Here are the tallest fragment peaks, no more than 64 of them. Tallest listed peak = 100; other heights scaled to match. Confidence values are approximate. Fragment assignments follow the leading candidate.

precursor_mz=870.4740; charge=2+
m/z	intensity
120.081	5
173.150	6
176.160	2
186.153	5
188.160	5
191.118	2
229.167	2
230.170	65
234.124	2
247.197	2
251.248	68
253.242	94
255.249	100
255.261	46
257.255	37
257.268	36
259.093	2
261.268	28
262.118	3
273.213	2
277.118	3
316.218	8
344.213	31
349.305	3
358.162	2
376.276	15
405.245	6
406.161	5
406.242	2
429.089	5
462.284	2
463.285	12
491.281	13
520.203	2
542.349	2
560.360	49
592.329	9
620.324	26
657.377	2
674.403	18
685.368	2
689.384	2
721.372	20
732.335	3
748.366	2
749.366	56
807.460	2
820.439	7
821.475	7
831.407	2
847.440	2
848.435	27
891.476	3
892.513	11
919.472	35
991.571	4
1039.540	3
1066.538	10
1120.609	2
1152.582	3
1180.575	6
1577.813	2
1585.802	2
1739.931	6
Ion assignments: immonium F at 120.08, tag ion at 230.17, a1 at 316.22, b1 at 344.21, int. EEV at 358.16, y1 at 376.28, int. FEE at 406.16, a2 at 463.29, b2 at 491.28, y3-18 at 542.35, y3 at 560.36, a3 at 592.33, b3 at 620.32, y4-17 at 657.38, y4 at 674.40, a4 at 721.37, b4-17 at 732.34, b4 at 749.37, a5 at 820.44, y5 at 821.48, b5-17 at 831.41, b5 at 848.44, a6 at 891.48, y6 at 892.51, b6 at 919.47, y7 at 991.57, b7 at 1066.54, a8 at 1152.58, b8 at 1180.58, precursor at 1739.93
Best candidate: [+229.1629]-NFEEVAFNPSK[+229.1629] - 99%
Chemical formula: C74[13C]8H124N16[15N]2O23
Error: +2.2 ppm
Backbone bonds with an ion: 9 of 10
Source protein: Protein disulfide-isomerase (A0A3Q2CL87)
Protein positions: 375-385
Organism: Cyprinodon variegatus
Neutral mass: 1738.933 Da
Residues whose order the peaks leave open: P9-S10

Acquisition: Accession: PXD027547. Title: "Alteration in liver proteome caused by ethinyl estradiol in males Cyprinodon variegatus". Material from Cyprinodon variegatus was analysed. Experimental condition: run type: fraction series; material: liver; sex: male; TMT mix: 5 ethinyl estradiol 100 ng/L pools and 5 solvent control (DMSO) pools; time: 7 days exposure. The protease here was trypsin. Spectra were acquired on LTQ Orbitrap Elite.